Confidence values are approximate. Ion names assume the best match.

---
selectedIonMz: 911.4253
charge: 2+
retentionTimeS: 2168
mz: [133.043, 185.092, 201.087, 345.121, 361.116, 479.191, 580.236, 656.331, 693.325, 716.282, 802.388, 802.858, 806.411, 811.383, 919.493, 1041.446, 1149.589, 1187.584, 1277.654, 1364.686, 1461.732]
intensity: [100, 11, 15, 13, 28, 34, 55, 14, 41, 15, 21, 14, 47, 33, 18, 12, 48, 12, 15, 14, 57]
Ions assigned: y4 479.191; y5 +T 580.236; y6 +I 693.325; y7 +I 806.411; y8 +I 919.493; y10 +TE 1149.589; y11 +Q 1277.654; y12 +S 1364.686; y13 +P 1461.732; y14++ +C[Carbamidomethyl] 811.383; b2 +AE 201.087; b3 +C[Carbamidomethyl] 361.116; y14-H2O++ 802.388; y14-NH3++ 802.858; int. PS 185.092; int. C[Carbamidomethyl]PS 345.121; int. PSQTEI 656.331; imm C(cam) 133.043
Assignment: AEC[Carbamidomethyl]PSQTEIIITGC[Carbamidomethyl]DK
Confidence in the match: 99%
PTMs: carbamidomethylation on C3 and carbamidomethylation on C14; Molecular formula: C74H124N20O29S2; Monoisotopic mass: 1820.8285 Da; Precursor mass error: +4.2 ppm; Matched intensity: 94%; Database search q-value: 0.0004; Stretches of unproven order: A1-E2, T7-E8, G13-K16

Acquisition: Experimental condition: organism: Turritopsis sp; material: early stolon; treatment: mechanical injury. The digestion used trypsin. Spectra were recorded on LTQ Orbitrap using HCD fragmentation.